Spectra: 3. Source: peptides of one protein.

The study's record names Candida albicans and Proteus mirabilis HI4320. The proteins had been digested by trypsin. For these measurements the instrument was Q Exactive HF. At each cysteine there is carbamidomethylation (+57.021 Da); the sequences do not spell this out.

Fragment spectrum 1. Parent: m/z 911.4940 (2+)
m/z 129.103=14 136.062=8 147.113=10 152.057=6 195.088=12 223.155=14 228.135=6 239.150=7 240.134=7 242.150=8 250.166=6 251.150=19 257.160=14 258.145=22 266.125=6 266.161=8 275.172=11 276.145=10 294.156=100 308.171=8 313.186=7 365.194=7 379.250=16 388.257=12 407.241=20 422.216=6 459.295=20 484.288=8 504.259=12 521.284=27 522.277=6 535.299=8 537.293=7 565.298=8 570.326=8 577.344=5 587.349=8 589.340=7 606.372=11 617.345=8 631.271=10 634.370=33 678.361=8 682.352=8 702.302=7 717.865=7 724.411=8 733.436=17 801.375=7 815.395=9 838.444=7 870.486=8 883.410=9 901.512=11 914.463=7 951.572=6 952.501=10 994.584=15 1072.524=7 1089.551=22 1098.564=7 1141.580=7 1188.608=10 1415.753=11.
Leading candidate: VGHLNLVHNNHQALQK
Reliability: almost certain
Annotated peaks: y1 at 147.11; y2 at 275.17; y3 at 388.26; y4 at 459.30; y5 at 587.35; y6 at 724.41; y7 at 838.44; y8 at 952.50; y9 at 1089.55; y10 at 1188.61; y12 at 1415.75; b3 at 294.16; b4 at 407.24; b5 at 521.28; b6 at 634.37; b7 at 733.44; b8 at 870.49; b10 at 1098.56; b12++ at 682.35; b13++ at 717.87; y2-H2O at 257.16; y2-NH3 at 258.15; y5-NH3 at 570.33; y9-NH3 at 1072.52; b3-H2O at 276.15; b5-NH3 at 504.26; b6-NH3 at 617.35; a2 at 129.10; a3 at 266.16; a6 at 606.37; int(GH) at 195.09; int(HL-CO) at 223.16; int(LN) at 228.14; int(LQ) at 242.15; int(HL) at 251.15; int(HQ) at 266.13; int(GHL) at 308.17; int(QAL) at 313.19; int(HLN) at 365.19; int(GHLN) at 422.22

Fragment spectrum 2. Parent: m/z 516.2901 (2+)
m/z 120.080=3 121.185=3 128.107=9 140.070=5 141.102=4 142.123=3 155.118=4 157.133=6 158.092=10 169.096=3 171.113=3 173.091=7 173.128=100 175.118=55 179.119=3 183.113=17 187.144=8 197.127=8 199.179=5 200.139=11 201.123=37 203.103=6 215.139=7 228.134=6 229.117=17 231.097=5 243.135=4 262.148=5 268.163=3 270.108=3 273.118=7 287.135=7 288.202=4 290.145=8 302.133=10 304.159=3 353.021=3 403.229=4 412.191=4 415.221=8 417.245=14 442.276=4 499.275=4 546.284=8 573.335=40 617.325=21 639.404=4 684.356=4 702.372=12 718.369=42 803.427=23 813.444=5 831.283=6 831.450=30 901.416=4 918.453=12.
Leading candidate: SIITAEIER
Reliability: almost certain
Annotated peaks: y1 at 175.12; y2 at 304.16; y3 at 417.25; y4 at 546.28; y5 at 617.33; y6 at 718.37; y7 at 831.45; b2 at 201.12; y1-NH3 at 158.09; y2-NH3 at 287.14; y7-H2O at 813.44; b2-H2O at 183.11; a2 at 173.13; int(TA) at 173.09; int(IT-CO) at 187.14; int(IT-H2O) at 197.13; int(IT) at 215.14; int(EI) at 243.14; int(TAE) at 302.13
Apparently also in the isolation window: LDTEGLIDR [z=2] - b2 at 229.12; y2 at 290.15; y3 at 403.23; y5 at 573.34; y6 at 702.37; y7 at 803.43; y8 at 918.45

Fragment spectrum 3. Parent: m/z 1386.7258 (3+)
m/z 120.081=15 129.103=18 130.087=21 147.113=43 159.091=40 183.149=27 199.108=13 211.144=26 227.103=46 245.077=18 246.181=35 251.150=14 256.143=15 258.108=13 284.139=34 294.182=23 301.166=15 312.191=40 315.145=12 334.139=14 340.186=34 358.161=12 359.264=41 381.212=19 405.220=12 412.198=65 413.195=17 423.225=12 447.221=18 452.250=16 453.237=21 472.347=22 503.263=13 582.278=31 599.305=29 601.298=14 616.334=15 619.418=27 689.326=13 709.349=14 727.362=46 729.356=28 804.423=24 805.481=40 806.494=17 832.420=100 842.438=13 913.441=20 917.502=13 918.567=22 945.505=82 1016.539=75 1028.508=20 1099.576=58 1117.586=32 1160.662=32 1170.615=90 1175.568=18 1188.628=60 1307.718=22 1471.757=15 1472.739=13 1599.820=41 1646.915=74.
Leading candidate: [Gln->pyro-Glu]-QLLDELHLATAPWQPLTSAEQWPELFNQLGEFIIVK
Reliability: almost certain
Annotated peaks: y1 at 147.11; y2 at 246.18; y3 at 359.26; y4 at 472.35; y5 at 619.42; y7 at 805.48; y8 at 918.57; y10 at 1160.66; y14 at 1646.92; b4 at 453.24; b5 at 582.28; b7 at 832.42; b8 at 945.51; b9 at 1016.54; b10 at 1117.59; b11 at 1188.63; b13 at 1471.76; b14 at 1599.82; y1-H2O at 129.10; y1-NH3 at 130.09; b11-H2O at 1170.62; a7 at 804.42; a8 at 917.50; int(PL-CO) at 183.15; int(PE-CO) at 199.11; int(PL) at 211.14; int(PE) at 227.10; int(DE) at 245.08; int(LH) at 251.15; int(PW-CO) at 256.14; int(EQ) at 258.11; int(PW) at 284.14; int(PLT-H2O) at 294.18; int(PLT) at 312.19; int(WQ) at 315.15; int(GEF) at 334.14; int(PEL) at 340.19; int(LDE) at 358.16; int(PWQ) at 412.20; int(LGEF) at 447.22; int(LFNQ) at 503.26; int(PLTSAE) at 599.31; int(PELFN) at 601.30; int(PELFNQ) at 729.36; immonium F at 120.08; immonium W at 159.09

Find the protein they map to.
N5-carboxyaminoimidazole ribonucleotide synthase (purK, B4F1N0, Proteus mirabilis).

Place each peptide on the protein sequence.
SIITAEIER (44-52), QLLDELHLATAPWQPLTSAEQWPELFNQLGEFIIVK (85-120), VGHLNLVHNNHQALQK (315-330).

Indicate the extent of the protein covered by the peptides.
61 of 355 residues, which is 17%.